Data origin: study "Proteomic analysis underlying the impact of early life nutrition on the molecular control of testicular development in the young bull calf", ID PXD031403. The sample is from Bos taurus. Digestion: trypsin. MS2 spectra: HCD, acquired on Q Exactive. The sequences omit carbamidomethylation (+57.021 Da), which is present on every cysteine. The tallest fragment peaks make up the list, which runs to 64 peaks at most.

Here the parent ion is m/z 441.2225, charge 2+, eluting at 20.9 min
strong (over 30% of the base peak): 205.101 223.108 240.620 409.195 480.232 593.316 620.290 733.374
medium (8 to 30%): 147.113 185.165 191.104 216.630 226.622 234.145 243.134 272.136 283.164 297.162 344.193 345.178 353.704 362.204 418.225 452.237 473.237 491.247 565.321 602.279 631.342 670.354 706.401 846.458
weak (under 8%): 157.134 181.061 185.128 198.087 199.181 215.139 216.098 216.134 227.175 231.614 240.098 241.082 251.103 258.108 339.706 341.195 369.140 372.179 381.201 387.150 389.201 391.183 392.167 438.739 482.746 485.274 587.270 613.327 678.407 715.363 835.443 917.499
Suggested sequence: SYENLQK
Conf.: moderate, 75%
Neutral mass: 880.430 Da
Assigned peaks:
y1+ 147.11
a2+ 223.11
b2+ 251.10
y4-NH3+ 485.27
y5-H2O+ 613.33
y5+ 631.34